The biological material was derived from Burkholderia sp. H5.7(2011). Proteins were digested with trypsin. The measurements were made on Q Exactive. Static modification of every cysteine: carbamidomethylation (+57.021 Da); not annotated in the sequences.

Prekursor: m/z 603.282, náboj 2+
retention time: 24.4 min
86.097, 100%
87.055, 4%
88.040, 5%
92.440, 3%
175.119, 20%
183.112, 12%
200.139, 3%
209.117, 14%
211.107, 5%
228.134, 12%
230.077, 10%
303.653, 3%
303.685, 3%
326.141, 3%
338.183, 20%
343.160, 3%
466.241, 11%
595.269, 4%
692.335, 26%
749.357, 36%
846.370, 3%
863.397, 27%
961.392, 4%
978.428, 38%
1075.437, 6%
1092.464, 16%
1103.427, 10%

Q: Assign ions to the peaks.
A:
175.12	y1 +R
338.18	y2 +Y
466.24	y3 +Q
692.34	y5 +PE
749.36	y6 +G
863.40	y7 +N
978.43	y8 +D
1092.46	y9 +N
228.13	b2 +IN
343.16	b3 +D
846.37	y7-NH3
961.39	y8-NH3
1075.44	y9-NH3
211.11	b2-NH3
200.14	a2
230.08	int. ND
86.10	immonium L/I
87.06	immonium N
88.04	immonium D

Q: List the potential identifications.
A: INDNGPEQYR, 0.99

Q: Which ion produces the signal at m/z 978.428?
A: m/z 978.428: y8, the last 8 residues (DNGPEQYR), charge 1+.